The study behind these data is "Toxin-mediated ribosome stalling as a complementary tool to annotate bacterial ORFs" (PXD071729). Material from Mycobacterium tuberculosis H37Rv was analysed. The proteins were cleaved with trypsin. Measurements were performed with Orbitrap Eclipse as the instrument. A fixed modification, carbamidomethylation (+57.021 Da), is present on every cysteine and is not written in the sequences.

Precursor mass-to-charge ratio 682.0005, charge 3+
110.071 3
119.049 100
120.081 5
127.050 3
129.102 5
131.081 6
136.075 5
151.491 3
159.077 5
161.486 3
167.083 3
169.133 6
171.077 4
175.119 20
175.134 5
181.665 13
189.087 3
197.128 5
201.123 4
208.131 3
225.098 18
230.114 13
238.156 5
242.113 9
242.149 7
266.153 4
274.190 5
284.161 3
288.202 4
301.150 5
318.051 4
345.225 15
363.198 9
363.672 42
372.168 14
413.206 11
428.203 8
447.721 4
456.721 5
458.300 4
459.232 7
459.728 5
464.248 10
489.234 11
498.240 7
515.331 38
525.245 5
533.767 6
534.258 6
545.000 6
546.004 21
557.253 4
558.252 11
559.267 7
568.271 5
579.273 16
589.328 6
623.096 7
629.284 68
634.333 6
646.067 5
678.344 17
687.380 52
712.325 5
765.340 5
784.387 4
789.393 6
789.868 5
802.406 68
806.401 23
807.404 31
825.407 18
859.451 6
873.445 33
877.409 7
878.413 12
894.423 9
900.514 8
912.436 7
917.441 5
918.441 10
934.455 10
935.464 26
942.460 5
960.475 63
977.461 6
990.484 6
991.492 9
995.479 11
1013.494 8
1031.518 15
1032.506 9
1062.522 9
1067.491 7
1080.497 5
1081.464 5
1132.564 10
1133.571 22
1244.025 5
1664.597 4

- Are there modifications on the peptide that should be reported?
  No modifications to list.

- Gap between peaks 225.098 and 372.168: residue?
  The gap amounts to 147.070; the matching residue is phenylalanine (F) at residue mass 147.068.

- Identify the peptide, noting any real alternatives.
  SHFWAPVSTASADGDGIAVR
How sure: 99%
Runners-up: nothing close

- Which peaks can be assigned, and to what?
  802.406 [y8], 629.284 [b5], 960.475 [y10], 687.380 [y7], 363.672 [b6++], 515.331 [y5], 873.445 [y9], 807.404 [b7-H2O], 175.119 [y1], 825.407 [b7], 225.098 [b2], 345.225 [y3], 1031.518 [y11], 372.168 [b3], 230.114 [int(ASA)], 558.252 [b4], 995.479 [b9-H2O], 413.206 [b7++], 1132.564 [y12], 894.423 [b8-H2O], 1013.494 [b9], 498.240 [b9-H2O++], 242.149 [int(GIA)], 912.436 [b8], 169.133 [int(PV-CO)], 533.767 [b10-H2O++], 131.081 [int(AS-CO)], 120.081 [imm. F], 942.460 [y10-H2O], 456.721 [b8++], 274.190 [y2], 765.340 [b15++], 159.077 [int(AS)], 197.128 [int(PV)], 447.721 [b8-H2O++], 266.153 [int(PVS-H2O)], 784.387 [y8-H2O], 171.077 [int(ST-H2O)], 284.161 [int(PVS)], 189.087 [int(ST)], 110.071 [imm. H]

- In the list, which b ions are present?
  b2, b3, b4, b5, b6, b7, b8, b9 and b15.

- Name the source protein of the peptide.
  Possible acyl-CoA dehydrogenase FadE16 (fadE16, O53926), residues 120 to 139.